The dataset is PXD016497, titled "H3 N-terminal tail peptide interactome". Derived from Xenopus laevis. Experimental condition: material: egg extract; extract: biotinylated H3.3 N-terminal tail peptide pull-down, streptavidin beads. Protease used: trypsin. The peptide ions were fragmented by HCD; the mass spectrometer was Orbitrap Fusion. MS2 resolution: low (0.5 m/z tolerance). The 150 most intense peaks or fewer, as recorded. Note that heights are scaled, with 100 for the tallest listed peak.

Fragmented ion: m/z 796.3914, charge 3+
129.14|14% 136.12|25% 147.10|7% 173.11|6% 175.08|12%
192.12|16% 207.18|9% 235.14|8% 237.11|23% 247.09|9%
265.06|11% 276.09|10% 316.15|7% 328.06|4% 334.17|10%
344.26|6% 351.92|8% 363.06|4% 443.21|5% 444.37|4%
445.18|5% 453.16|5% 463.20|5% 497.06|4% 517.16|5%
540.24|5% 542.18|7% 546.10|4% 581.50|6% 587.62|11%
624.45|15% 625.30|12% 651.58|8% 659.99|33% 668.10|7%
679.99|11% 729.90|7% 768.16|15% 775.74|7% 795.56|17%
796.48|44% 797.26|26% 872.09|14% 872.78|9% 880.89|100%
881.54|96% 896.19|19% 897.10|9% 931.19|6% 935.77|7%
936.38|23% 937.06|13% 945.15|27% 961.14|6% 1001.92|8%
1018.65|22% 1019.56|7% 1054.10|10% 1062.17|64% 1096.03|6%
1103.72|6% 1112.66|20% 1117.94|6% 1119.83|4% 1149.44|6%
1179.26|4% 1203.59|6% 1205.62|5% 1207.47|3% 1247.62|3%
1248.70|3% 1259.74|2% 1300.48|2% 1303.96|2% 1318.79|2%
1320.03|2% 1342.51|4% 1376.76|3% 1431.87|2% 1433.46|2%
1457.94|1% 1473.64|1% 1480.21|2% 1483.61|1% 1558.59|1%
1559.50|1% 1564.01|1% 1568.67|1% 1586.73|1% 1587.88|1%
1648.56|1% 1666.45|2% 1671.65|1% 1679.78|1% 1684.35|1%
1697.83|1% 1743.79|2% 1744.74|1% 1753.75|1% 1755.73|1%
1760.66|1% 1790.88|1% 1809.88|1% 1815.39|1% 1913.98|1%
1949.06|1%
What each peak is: [(175.08, "y1 +R"), (1318.79, "y10"), (659.99, "y10^2"), (768.16, "y12^2 +TD"), (880.89, "y14^2 +PE"), (945.15, "y15^2 +Q"), (1018.65, "y16^2 +F"), (1062.17, "y17^2 +S"), (1112.66, "y18^2 +T"), (265.06, "b2 +YT"), (351.92, "b3 +S"), (872.09, "y14-H2O^2"), (624.45, "y15-H2O^3"), (1103.72, "y18-H2O^2"), (247.09, "b2-H2O"), (334.17, "b3-H2O"), (237.11, "a2"), (587.62, "y14^3 or y9-NH3^2"), (136.12, "immonium Y")]
Top hit: YTSFQPETDKEQFLNDLRR
Certainty: 99%
Lower-ranked matches: none close
Mods: none
Calculated monoisotopic mass: 2386.1553 Da
Precursor mass error: -1.2 ppm
Matched intensity: 42%
Bond coverage: 8 of 18
Order not shown by the fragments: P6-E7, T8-D9, K10-R18